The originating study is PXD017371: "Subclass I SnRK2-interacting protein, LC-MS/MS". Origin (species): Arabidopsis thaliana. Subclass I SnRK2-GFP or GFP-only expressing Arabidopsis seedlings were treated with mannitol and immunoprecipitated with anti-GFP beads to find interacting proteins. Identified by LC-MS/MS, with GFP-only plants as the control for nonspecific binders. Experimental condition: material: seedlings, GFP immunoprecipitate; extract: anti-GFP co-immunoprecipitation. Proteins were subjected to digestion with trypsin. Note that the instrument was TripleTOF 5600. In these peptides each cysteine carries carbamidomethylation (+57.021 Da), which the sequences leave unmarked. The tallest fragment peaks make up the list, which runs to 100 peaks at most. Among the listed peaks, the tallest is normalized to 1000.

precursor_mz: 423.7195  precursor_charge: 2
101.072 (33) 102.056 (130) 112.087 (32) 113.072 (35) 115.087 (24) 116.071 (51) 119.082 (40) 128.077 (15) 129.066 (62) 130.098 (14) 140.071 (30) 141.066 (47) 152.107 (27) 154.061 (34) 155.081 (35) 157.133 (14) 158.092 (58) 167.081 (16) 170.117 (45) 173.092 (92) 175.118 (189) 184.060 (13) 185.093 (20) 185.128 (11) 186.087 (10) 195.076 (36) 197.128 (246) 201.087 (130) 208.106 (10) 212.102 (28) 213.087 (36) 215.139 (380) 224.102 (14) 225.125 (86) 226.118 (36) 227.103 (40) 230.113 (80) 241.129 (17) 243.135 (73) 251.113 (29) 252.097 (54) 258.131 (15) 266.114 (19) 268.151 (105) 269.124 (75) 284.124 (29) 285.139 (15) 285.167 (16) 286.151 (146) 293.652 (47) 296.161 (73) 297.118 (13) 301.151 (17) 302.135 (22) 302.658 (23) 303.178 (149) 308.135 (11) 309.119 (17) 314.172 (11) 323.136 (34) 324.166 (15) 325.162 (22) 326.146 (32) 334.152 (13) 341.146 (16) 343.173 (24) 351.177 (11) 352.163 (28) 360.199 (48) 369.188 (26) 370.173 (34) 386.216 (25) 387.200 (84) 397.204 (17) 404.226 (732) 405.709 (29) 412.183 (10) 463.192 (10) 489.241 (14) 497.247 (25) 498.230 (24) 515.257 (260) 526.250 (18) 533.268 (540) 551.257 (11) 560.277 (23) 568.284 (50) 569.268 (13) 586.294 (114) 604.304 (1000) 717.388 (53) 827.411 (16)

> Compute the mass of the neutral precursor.
The expression (m/z − 1.00728) × 2 evaluates to 845.424 Da.

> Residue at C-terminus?
R (arginine).

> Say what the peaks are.
175.12 → y1 +R
303.18 → y2 +Q
404.23 → y3 +T
533.27 → y4 +E
604.30 → y5 +A
302.66 → y5++
717.39 → y6 +L
243.14 → b2 +EL
314.17 → b3 +A
158.09 → y1-NH3
285.17 → y2-H2O
286.15 → y2-NH3
386.22 → y3-H2O
387.20 → y3-NH3
515.26 → y4-H2O
258.13 → y4-H2O++
586.29 → y5-H2O
293.65 → y5-H2O++
225.13 → b2-H2O
296.16 → b3-H2O
526.25 → b5-H2O
102.06 → a1
215.14 → a2
157.13 → int(LA-CO)
173.09 → int(AE-CO)
185.13 → int(LA)
201.09 → int(AE)
212.10 → int(TQ-H2O)
230.11 → int(TQ)
284.12 → int(AET-H2O)
302.14 → int(AET)
101.07 → Imm-Q
112.09 → Imm-R-NH3

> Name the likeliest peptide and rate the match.
ELAETQR (0.99)

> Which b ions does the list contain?
b2 and b3.

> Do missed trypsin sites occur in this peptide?
Zero missed sites.

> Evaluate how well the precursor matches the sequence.
The deviation from the calculated m/z of 423.7194 is +0.2 ppm.